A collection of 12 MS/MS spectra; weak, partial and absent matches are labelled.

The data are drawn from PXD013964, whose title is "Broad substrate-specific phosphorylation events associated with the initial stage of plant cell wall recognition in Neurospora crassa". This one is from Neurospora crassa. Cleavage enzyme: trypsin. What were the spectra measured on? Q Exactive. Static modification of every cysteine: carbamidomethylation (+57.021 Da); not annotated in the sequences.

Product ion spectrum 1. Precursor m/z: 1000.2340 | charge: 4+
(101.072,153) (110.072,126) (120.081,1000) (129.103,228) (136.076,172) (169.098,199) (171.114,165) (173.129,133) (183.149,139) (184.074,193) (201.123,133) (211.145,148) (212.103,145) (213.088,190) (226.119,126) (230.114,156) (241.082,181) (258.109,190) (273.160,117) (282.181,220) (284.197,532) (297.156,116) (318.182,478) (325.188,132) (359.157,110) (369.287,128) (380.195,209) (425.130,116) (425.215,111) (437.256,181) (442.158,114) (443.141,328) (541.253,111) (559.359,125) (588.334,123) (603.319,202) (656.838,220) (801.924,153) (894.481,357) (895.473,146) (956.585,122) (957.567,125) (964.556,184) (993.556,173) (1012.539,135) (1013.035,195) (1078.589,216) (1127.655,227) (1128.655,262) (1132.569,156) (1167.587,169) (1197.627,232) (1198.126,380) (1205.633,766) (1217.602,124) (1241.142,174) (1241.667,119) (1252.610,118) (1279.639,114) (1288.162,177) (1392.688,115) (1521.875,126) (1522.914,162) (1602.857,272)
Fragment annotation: y5+ = 588.334 | y8+ = 957.567 | y21++ = 1167.587 | y23++ = 1252.610 | y24++ = 1288.162 | b2+ = 258.109 | y1-H2O+ = 129.103 | y2-NH3+ = 201.123 | y24-NH3++ = 1279.639 | b2-NH3+ = 241.082 | b4-H2O+ = 442.158 | b4-NH3+ = 443.141 | a1+ = 101.072 | a2+ = 230.114 | internal SDVG = 359.157 | H immonium = 110.072 | F immonium = 120.081 | Y immonium = 136.076
Top hit: QESDVGENFQSTVAAVASTAQHTASETYEQLKEQLAK via the M+2 peak (0.50); else QESDVGEN[+0.9840]FQSTVAAVASTAQHTASETYEQLKEQLAK via the M+1 peak (0.10)

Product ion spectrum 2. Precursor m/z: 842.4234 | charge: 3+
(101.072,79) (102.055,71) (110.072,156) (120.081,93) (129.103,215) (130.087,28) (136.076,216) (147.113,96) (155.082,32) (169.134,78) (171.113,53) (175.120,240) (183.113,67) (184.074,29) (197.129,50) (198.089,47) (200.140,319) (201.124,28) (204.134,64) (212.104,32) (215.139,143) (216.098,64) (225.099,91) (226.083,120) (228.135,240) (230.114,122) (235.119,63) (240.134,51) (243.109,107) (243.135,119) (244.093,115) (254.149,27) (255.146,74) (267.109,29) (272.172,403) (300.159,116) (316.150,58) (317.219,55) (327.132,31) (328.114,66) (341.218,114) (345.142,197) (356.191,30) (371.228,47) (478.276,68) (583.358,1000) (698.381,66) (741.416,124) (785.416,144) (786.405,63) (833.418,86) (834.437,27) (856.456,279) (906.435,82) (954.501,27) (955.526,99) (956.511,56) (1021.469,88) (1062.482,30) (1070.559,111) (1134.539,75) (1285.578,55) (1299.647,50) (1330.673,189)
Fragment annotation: y1+ = 175.120 | y2+ = 272.172 | y5+ = 583.358 | y6+ = 698.381 | y7+ = 785.416 | y8+ = 856.456 | y9+ = 955.526 | y10+ = 1070.559 | y12+ = 1299.647 | b2+ = 228.135 | b3+ = 341.218 | y2-NH3+ = 255.146 | a2+ = 200.140 | internal VA = 171.113 | internal VT-H2O = 183.113 | internal TL-H2O = 197.129 | internal VT = 201.124 | internal TQ-H2O = 212.104 | internal TL = 215.139 | internal QD-CO = 216.098 | internal TQ = 230.114 | internal QD = 244.093 | internal TQD-H2O = 327.132 | internal TQD = 345.142 | Q immonium = 101.072 | E immonium = 102.055
Top hit: NILNNAAGETAGVTQDVASDPTLPR via the M+1 peak (0.40); else NILNN[+0.9840]AAGETAGVTQDVASDPTLPR (0.30); else NILN[+0.9840]NAAGETAGVTQDVASDPTLPR (0.20)
Species: Neurospora crassa

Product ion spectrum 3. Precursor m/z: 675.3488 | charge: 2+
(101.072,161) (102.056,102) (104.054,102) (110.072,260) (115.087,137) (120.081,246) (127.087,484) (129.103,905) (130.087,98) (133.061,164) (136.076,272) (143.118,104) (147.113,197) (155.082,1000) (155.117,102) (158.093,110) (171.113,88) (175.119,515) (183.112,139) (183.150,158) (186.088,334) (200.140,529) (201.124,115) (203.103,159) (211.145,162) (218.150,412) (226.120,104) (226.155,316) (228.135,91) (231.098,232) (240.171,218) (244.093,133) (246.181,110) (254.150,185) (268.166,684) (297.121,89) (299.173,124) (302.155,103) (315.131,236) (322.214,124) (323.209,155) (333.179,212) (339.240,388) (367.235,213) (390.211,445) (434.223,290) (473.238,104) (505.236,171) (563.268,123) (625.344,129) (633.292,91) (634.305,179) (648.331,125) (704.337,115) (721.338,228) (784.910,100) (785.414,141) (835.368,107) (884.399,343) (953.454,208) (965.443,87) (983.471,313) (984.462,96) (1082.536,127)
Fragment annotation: nothing assigned
Top hit: no reliable match

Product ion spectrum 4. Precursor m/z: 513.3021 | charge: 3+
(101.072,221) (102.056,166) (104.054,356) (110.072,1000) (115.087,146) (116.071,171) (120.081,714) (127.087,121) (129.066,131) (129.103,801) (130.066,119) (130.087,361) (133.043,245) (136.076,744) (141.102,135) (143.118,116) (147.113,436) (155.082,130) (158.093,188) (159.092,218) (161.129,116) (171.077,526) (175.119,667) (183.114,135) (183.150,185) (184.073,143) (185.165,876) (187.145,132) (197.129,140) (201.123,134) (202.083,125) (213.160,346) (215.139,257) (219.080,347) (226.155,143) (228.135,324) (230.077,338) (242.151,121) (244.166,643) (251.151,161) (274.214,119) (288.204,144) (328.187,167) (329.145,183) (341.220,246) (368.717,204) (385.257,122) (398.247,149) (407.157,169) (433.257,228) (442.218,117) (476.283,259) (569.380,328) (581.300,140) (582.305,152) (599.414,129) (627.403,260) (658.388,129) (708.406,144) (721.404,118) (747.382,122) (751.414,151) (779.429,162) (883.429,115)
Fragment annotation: y1+ = 175.119 | y2+ = 288.204 | y4+ = 476.283 | b2+ = 242.151 | b3+ = 398.247 | b6+ = 721.404 | y1-NH3+ = 158.093 | Q immonium = 101.072 | E immonium = 102.056
Top hit: LQRPPELNISTLR via the M+1 peak (0.70)

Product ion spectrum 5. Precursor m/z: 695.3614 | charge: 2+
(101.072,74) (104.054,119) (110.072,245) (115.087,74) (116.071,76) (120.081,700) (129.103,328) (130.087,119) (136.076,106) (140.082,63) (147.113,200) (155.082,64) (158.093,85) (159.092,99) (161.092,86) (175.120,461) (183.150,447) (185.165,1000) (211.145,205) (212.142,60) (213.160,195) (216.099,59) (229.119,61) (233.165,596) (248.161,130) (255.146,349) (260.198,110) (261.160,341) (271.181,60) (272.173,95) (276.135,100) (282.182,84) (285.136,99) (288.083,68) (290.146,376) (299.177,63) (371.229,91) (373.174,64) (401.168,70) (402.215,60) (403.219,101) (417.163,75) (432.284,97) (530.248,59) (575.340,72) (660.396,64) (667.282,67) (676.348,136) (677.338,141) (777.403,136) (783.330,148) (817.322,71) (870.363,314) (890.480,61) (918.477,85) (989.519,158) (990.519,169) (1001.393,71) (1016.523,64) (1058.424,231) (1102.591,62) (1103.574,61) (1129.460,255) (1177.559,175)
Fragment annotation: y1+ = 147.113 | y2+ = 248.161 | y4+ = 432.284 | y5+ = 575.340 | y7+ = 777.403 | y8+ = 890.480 | y11+ = 1177.559 | b2+ = 213.160 | y1-H2O+ = 129.103 | y1-NH3+ = 130.087 | a2+ = 185.165 | internal GDD = 288.083 | internal IGDD = 401.168 | internal SDE[+14.0157]A = 417.163
Top hit: VIGDDLSDE[+14.0157]AITK (0.70)

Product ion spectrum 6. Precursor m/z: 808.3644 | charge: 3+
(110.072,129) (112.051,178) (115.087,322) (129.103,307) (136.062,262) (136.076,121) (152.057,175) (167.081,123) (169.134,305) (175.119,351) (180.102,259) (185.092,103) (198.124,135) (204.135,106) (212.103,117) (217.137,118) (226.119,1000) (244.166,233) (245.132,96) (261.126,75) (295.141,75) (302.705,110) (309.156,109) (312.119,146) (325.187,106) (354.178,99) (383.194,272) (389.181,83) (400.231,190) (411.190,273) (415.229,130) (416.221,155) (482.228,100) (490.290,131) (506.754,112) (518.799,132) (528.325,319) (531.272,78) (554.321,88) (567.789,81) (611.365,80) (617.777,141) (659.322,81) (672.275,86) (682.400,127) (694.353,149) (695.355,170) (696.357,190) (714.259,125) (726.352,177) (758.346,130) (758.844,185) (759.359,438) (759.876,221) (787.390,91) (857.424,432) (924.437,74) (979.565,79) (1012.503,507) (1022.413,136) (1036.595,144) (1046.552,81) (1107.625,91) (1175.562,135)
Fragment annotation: y1+ = 175.119 | y3+ = 400.231 | y4+ = 531.272 | y6+ = 787.390 | y8+ = 1012.503 | y8++ = 506.754 | y9+ = 1175.562 | b6+ = 714.259 | b9+ = 1022.413 | b9-H3PO4+ = 924.437 | Y immonium = 136.076
Top hit: RSS[+79.9663]M[+15.9949]VGPPNPQYPQQQMPQR via the M+1 peak (0.45); else RS[+79.9663]SM[+15.9949]VGPPNPQYPQQQMPQR via the M+1 peak (0.40)
Species: Neurospora crassa

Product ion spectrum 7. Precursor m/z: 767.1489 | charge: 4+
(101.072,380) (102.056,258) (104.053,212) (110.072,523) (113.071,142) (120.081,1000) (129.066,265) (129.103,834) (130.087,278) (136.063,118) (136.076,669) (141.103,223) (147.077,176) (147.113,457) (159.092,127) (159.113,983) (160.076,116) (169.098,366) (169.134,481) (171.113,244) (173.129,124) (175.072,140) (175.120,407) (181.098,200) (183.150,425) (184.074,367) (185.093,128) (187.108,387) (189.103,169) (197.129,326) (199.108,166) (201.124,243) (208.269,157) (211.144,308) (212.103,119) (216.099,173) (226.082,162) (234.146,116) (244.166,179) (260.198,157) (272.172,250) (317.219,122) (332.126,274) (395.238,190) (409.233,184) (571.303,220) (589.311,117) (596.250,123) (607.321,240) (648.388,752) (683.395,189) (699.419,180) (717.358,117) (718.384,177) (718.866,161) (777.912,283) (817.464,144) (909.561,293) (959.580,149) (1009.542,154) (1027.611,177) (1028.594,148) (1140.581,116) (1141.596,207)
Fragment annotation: y1+ = 147.113 | y2+ = 260.198 | y3+ = 317.219 | y3++ = 159.113 | y6+ = 648.388 | b2+ = 187.108 | y1-H2O+ = 129.103 | y1-NH3+ = 130.087 | y10-H3PO4+ = 1028.594 | y15-H3PO4++ = 777.912 | b2-H2O+ = 169.098 | internal PVTATH = 607.321 | M immonium = 104.053 | H immonium = 110.072
Top hit: SVPVTATHPIPLPTPPNSMS[+79.9663]PTLPPHGLK via the M+2 peak (0.75); else SVPVTATHPIPLPTPPNS[+79.9663]MSPTLPPHGLK via the M+2 peak (0.05)

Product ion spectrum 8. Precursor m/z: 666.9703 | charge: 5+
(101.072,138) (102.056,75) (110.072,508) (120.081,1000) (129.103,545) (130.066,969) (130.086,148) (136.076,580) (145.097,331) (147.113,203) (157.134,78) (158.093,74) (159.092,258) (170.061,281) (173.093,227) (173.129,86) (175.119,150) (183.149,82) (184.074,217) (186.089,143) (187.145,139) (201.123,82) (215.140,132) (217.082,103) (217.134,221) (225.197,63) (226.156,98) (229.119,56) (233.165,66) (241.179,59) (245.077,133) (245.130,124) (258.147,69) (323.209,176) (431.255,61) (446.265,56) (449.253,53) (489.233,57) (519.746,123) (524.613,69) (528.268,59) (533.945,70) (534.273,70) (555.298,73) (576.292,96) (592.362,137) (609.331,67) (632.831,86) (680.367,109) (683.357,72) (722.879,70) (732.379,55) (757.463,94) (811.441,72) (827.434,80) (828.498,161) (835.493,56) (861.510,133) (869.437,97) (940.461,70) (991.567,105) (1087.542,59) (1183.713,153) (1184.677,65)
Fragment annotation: y1+ = 147.113 | y3++ = 187.145 | y7+ = 861.510 | y7++ = 431.255 | y10+ = 1183.713 | y10++ = 592.362 | b2+ = 173.093 | y1-H2O+ = 129.103 | y1-NH3+ = 130.086 | a2+ = 145.097 | internal PPK = 323.209 | internal LPTH = 449.253 | internal PLYD = 489.233 | Q immonium = 101.072 | H immonium = 110.072 | F immonium = 120.081 | Y immonium = 136.076
Top hit: TAFPPCAYQALHLLPTHILPPKPLYDLIK via the M+3 peak (0.40); else TAFPPCAYQ[+0.9840]ALHLLPTHILPPKPLYDLIK via the M+2 peak (0.20)

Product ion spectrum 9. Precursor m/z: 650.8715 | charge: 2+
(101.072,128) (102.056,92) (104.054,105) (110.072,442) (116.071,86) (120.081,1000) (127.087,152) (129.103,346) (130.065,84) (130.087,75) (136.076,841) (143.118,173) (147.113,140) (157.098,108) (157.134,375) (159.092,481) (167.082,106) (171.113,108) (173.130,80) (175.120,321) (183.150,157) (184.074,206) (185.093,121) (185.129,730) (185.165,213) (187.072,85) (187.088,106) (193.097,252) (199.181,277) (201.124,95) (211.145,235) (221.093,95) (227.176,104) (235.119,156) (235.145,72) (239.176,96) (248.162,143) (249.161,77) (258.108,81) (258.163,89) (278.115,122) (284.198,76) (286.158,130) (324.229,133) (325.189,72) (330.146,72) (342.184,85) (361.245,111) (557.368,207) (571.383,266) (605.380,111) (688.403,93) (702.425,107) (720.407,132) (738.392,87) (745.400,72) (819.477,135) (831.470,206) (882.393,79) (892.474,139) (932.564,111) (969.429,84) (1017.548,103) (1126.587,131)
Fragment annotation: nothing assigned
Top hit: unassigned

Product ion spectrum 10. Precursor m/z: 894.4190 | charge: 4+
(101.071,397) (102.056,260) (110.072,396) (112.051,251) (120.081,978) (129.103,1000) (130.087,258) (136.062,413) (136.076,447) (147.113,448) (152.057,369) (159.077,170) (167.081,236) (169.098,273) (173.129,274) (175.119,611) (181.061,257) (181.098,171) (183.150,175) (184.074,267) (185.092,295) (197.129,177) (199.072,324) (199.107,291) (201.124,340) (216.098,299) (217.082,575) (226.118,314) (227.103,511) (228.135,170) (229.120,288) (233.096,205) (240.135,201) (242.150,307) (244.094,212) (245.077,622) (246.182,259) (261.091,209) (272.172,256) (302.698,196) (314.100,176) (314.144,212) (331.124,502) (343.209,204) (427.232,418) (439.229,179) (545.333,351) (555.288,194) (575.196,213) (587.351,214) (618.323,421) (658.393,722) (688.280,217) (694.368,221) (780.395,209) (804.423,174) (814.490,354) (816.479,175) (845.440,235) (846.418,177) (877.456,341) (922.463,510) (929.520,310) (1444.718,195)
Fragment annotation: y1+ = 147.113 | y2+ = 246.182 | y3++ = 173.129 | y5+ = 587.351 | y6+ = 658.393 | y8+ = 814.490 | y9+ = 929.520 | y14+ = 1444.718 | b2+ = 245.077 | b5+ = 575.196 | b6+ = 688.280 | y1-H2O+ = 129.103 | y1-NH3+ = 130.087 | b3-H2O+ = 314.100 | a2+ = 217.082 | internal GVA = 228.135 | internal ADG = 244.094 | internal ANQ = 314.144 | internal SQD = 331.124 | Q immonium = 101.071 | E immonium = 102.056 | Y immonium = 136.076
Top hit: DESQDLVPS[+79.9663]NKSVATYDKAPEMSADGVANQVVK via the M+2 peak (0.25); else DESQDLVPSNKSVATY[+79.9663]DKAPEMSADGVANQVVK via the M+2 peak (0.25); else DESQDLVPSNKS[+79.9663]VATYDKAPEMSADGVANQVVK via the M+2 peak (0.25); else DESQDLVPSNKSVAT[+79.9663]YDKAPEMSADGVANQVVK via the M+2 peak (0.10)
Species: Neurospora crassa

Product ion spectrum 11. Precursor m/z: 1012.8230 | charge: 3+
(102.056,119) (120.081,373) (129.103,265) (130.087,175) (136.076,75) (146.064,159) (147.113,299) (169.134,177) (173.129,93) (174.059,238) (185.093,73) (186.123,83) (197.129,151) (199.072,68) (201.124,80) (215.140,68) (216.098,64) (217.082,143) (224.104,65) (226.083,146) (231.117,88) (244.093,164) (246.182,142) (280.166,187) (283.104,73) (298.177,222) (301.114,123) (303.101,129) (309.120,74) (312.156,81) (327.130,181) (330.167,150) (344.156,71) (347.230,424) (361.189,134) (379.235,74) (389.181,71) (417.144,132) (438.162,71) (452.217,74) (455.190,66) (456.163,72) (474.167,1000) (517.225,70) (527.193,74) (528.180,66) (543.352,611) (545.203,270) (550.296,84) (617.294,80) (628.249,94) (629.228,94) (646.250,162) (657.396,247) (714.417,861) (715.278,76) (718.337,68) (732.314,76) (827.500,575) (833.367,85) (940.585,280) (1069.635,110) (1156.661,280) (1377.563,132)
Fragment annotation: y1+ = 147.113 | y2+ = 246.182 | y3+ = 347.230 | y5+ = 543.352 | y6+ = 657.396 | y7+ = 714.417 | y8+ = 827.500 | y9+ = 940.585 | y10+ = 1069.635 | y11+ = 1156.661 | y1-H2O+ = 129.103 | y1-NH3+ = 130.087 | y4-NH3++ = 215.140 | internal PV-CO = 169.134 | internal LS-CO = 173.129 | internal PS = 185.093 | internal GK = 186.123 | internal PV = 197.129 | internal SE-H2O = 199.072 | internal LS = 201.124 | internal SQ = 216.098 | internal SE = 217.082 | internal PVT-H2O = 280.166 | internal PVT = 298.177 | internal LSE-H2O = 312.156 | internal LSE = 330.167 | internal NGAT = 344.156 | internal PSGF = 389.181 | E immonium = 102.056 | F immonium = 120.081
Top hit: M[+15.9949]E[+14.0157]NGATSQSE[+14.0157]GKDPSGFLSEIIGNPVTVK (0.20); else M[+15.9949]E[+14.0157]NGATSQSEGKD[+14.0157]PSGFLSEIIGNPVTVK (0.05); else M[+15.9949]ENGATSQSE[+14.0157]GKD[+14.0157]PSGFLSEIIGNPVTVK (0.05)

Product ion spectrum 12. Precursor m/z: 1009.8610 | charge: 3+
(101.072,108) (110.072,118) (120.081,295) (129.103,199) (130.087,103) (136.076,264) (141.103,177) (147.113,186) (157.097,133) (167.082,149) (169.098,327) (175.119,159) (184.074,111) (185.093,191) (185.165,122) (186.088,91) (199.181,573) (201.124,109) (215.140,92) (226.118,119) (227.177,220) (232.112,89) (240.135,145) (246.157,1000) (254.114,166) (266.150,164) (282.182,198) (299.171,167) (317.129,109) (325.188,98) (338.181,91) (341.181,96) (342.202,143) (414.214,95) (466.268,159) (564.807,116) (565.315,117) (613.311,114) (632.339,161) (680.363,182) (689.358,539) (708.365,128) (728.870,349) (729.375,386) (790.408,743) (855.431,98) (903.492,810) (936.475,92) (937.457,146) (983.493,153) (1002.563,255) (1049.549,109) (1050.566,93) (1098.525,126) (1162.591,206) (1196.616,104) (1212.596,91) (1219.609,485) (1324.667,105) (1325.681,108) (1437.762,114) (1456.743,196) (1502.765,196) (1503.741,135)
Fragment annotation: y1+ = 175.119 | y2+ = 246.157 | y6+ = 632.339 | y7+ = 689.358 | y8+ = 790.408 | y9+ = 903.492 | y10+ = 1002.563 | y11+ = 1162.591 | y12+ = 1219.609 | y15+ = 1502.765 | b2+ = 227.177 | b3+ = 342.202 | b6+ = 613.311 | b9+ = 936.475 | b10+ = 1049.549 | b11+ = 1196.616 | b12+ = 1324.667 | b13+ = 1437.762 | y4-H2O+ = 414.214 | a2+ = 199.181 | internal VG-CO = 129.103 | internal VG = 157.097 | internal PS-H2O = 167.082 | internal PS = 185.093 | internal IS = 201.124 | internal IT = 215.140 | internal VGC = 317.129 | internal SHI = 338.181 | internal PSVG = 341.181 | Q immonium = 101.072 | H immonium = 110.072 | F immonium = 120.081 | b12+ M+1 = 1325.681
Top hit: LIDPSSVSHIFQISPSVGCVITGSIADAR via the M+1 peak (0.90); else LIDPSSVSHIFQ[+0.9840]ISPSVGCVITGSIADAR (0.10)
Species: Neurospora crassa